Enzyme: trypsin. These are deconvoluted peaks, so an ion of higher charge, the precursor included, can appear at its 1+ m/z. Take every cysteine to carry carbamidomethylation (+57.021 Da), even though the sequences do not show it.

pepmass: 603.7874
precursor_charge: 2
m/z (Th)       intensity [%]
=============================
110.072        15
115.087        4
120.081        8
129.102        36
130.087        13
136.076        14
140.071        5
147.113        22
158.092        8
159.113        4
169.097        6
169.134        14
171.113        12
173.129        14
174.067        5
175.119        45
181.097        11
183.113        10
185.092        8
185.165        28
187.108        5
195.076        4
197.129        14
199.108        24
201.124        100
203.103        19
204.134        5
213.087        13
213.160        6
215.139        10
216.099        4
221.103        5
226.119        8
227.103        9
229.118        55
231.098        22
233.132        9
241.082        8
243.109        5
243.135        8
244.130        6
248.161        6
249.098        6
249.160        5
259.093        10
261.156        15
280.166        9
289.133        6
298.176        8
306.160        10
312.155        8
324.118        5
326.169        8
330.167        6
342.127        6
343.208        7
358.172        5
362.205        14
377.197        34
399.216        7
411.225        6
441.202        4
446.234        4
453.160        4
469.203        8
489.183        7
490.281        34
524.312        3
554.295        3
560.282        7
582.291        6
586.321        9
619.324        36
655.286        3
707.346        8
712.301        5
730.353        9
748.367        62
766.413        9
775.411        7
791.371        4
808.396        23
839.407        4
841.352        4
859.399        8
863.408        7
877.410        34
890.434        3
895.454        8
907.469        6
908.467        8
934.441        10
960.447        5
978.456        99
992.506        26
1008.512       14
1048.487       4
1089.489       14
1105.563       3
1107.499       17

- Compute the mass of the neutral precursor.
  Taking the proton mass 1.00728 off the m/z and then multiplying by 2 gives 1205.560 Da.

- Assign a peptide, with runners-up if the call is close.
  - VETEEEIAMR (99%)

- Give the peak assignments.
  {"175.119": "y1", "306.160": "y2", "377.197": "y3", "490.281": "y4", "619.324": "y5", "748.367": "y6", "877.410": "y7", "978.456": "y8", "1107.499": "y9", "229.118": "b2", "330.167": "b3", "158.092": "y1-NH3", "289.133": "y2-NH3", "730.353": "y6-H2O", "859.399": "y7-H2O", "960.447": "y8-H2O", "1089.489": "y9-H2O", "312.155": "b3-H2O", "441.202": "b4-H2O", "201.124": "a2", "203.103": "internal ET-CO", "213.087": "internal ET-H2O", "215.139": "internal EI-CO", "231.098": "internal ET", "241.082": "internal EE-H2O", "243.135": "internal EI", "259.093": "internal EE", "489.183": "internal ETEE"}

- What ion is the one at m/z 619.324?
  m/z 619.324 corresponds to y5, i.e. the last 5 residues (EIAMR), charge 1+.

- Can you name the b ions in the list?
  b2 and b3.

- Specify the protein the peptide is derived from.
  RING-type E3 ubiquitin-protein ligase PPIL2 (LOC118267012, A0A2H1WWG3, Spodoptera frugiperda), residues 184 to 193.